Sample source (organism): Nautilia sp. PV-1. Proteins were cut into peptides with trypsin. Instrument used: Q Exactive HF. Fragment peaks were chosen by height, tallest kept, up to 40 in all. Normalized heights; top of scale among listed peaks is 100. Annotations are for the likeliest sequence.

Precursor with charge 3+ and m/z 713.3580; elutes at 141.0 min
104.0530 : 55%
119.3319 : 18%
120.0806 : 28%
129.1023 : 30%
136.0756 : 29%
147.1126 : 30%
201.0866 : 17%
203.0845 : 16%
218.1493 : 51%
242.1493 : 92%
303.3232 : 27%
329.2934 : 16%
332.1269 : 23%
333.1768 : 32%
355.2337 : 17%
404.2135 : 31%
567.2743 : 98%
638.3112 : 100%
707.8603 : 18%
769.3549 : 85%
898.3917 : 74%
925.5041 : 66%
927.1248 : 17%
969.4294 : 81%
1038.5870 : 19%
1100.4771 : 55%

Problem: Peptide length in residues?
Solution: 21 residues in total.

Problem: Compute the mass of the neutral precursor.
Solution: 2137.052 Da [(m/z − 1.00728) × 3].

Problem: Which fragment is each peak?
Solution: imm M 104.05; y1-18 129.10; imm Y 136.08; y1 147.11; int(AE) 201.09; int(MA) 203.08; y2 218.15; b3 242.15; int(MAE) 332.13; y3 333.18; b4 355.23; y4 404.21; y5 567.27; y6 638.31; y7 769.35; y8 898.39; b10 925.50; y9 969.43; b11 1038.59; y10 1100.48

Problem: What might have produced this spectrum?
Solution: GALLQAQSGVLMAEMAYADAK, very strong

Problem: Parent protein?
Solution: Secretion protein HlyD (NAMH_1439, B9L643, Nautilia profundicola), residues 88 to 108.

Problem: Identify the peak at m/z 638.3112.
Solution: m/z 638.3112 is labelled y6, which refers to the last 6 residues (AYADAK), charge 1+.